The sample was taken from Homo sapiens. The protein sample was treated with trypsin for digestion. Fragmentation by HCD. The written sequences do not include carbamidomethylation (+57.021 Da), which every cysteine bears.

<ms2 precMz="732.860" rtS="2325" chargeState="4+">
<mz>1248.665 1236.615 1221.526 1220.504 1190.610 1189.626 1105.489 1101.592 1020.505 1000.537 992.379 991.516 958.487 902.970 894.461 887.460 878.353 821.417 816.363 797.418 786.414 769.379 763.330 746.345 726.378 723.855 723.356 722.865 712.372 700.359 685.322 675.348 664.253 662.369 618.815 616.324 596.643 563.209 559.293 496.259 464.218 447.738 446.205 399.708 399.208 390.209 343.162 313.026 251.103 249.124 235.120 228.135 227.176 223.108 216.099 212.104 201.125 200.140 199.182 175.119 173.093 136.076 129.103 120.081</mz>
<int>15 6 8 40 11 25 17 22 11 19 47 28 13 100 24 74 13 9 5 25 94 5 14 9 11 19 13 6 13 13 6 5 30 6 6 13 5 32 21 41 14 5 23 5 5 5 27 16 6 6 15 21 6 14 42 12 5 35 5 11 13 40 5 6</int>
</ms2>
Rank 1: YSPNNGLSYQPNGLPHPTPPPPQHYR
ID confidence: highly likely, 90%
Modifications: none
Formula: C133H190N38O38
Theoretical neutral mass: 2927.4103 Da
Share of listed intensity explained: 33%
Bond coverage: 10 of 25
Source protein: Protein CBFA2T1 (RUNX1T1, Q06455)
Taxon: Homo sapiens
Measured neutral mass: 2927.411 Da
Peak assignments:
136.076,Imm-Y
175.119,y1
223.108,a2
251.103,b2
399.208,y6 2+
399.708,y6 2+ iso1
447.738,y7 2+
496.259,y8 2+
616.324,PNGLPH internal
700.359,y5
712.372,y12 2+
746.345,b7
797.418,y6
816.363,b8-NH3
894.461,y7
902.970,y16 2+
958.487,y17-NH3 2+
991.516,y8
1189.626,y10